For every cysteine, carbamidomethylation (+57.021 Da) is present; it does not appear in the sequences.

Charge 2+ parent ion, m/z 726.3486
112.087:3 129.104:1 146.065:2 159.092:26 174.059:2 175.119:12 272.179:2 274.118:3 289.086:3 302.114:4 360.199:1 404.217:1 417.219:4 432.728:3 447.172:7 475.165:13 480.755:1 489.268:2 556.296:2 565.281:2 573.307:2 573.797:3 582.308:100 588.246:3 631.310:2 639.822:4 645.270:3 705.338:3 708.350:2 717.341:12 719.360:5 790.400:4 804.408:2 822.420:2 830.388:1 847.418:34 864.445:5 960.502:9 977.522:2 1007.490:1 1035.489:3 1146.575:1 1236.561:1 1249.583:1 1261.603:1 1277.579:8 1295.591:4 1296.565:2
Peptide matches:
* (ac)-MDWIGAYRGGQR (99%)
Modified residues: acetylation on the N-terminus | Elemental formula: C63H94N20O18S | Monoisotopic mass: 1450.6776 Da | Mass error: +3.5 ppm | Matched intensity: 92% | Residues whose order the peaks leave open: A6-R8, G10-Q11
Peak annotations:
112.087 3 immonium R-NH3
129.104 1 ?
146.065 2 a1
159.092 26 immonium W
174.059 2 b1
175.119 12 y1
272.179 2 ?
274.118 3 int DW-CO
289.086 3 b2
302.114 4 int DW
360.199 1 y3
404.217 1 y7 2+
417.219 4 y4
432.728 3 y8 2+
447.172 7 a3
475.165 13 b3
480.755 1 y9-NH3 2+
489.268 2 y9 2+
556.296 2 y5-NH3
565.281 2 ?
573.307 2 ?
573.797 3 y10-NH3 2+
582.308 100 y10 2+
588.246 3 b4
631.310 2 y11-NH3 2+
639.822 4 y11 2+
645.270 3 b5
705.338 3 ?
708.350 2 ?
717.341 12 precursor-H2O 2+
719.360 5 y6-NH3
790.400 4 y7-NH3
804.408 2 ?
822.420 2 ?
830.388 1 ?
847.418 34 y8-NH3
864.445 5 y8
960.502 9 y9-NH3
977.522 2 y9
1007.490 1 ?
1035.489 3 b8
1146.575 1 y10-NH3
1236.561 1 ?
1249.583 1 a11
1261.603 1 y11-NH3
1277.579 8 b11
1295.591 4 ?
1296.565 2 ?

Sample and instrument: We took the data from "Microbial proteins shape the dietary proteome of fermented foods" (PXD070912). Experimental condition: material: tempeh; extract: SDS lysate, S-Trap tryptic peptides. Cleavage enzyme: trypsin. How were the spectra acquired? On Orbitrap Exploris 480, using HCD.